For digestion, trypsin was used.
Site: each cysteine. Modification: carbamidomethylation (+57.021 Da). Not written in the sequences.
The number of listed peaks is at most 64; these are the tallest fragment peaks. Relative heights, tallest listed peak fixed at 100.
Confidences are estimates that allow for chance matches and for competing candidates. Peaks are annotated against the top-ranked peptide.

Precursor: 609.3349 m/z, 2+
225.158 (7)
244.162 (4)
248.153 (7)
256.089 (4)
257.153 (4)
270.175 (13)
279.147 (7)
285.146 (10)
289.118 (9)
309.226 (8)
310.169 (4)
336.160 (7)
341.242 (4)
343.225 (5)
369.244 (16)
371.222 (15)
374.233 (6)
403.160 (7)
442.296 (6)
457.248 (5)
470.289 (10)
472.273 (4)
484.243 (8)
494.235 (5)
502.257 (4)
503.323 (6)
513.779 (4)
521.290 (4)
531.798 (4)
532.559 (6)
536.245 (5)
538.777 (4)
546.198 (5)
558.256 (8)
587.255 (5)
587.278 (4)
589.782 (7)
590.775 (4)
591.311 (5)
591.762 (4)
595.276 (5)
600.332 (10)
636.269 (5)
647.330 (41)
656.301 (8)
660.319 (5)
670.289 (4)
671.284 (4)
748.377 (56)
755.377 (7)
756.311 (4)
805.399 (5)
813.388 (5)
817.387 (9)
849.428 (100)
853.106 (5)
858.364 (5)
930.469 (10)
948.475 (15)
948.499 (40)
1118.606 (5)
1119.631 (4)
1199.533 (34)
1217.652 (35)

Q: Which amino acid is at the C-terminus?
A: K, that is, lysine.

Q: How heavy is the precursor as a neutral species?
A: Subtract 1.00728 from the m/z and multiply the result by 2: 1216.655 Da.

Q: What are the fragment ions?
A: {"374.233": "y3", "647.330": "y6", "748.377": "y7", "849.428": "y8", "948.499": "y9", "1118.606": "y11", "270.175": "b3", "369.244": "b4", "470.289": "b5", "930.469": "y9-H2O", "442.296": "a5", "600.332": "parent-H2O++"}

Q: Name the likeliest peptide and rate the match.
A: VGIVTTGSEVQK
Est. probability: 0.99

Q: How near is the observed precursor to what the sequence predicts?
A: The m/z calculates to 609.3404, so the error is -9.1 ppm.